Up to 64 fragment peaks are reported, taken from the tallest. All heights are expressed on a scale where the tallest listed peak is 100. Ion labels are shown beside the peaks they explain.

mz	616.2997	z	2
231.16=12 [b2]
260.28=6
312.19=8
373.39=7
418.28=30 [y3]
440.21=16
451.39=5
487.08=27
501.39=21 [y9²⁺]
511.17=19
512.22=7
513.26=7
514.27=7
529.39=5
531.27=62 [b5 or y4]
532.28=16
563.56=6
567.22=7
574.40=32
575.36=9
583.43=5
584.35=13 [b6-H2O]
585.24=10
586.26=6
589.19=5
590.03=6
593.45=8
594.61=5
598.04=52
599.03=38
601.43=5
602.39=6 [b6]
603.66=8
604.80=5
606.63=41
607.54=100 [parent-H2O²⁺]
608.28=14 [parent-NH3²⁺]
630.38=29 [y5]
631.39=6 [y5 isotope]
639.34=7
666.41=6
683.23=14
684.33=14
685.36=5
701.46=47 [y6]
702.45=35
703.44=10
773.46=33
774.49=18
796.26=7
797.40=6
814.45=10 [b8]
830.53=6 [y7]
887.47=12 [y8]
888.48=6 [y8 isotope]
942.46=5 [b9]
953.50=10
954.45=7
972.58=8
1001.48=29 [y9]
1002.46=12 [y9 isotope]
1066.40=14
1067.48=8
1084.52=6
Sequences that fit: {"TENGEAVIQDR": "98%"}
Mods: none | Elemental formula: C49H82N16O21 | Explained intensity: 42% | Neutral mass: 1230.585 Da | Order taken from the database: T1-E2, V7-I8, D10-R11

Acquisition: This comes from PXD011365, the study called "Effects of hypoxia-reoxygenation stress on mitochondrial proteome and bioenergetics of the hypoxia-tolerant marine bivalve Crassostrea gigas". This sample is of Magallana gigas origin. Sample details: material: gill mitochondria; extract: phosphoprotein-enriched mitochondrial proteins. Digestion of the proteins employed trypsin. Fragment tolerance: 0.5 m/z.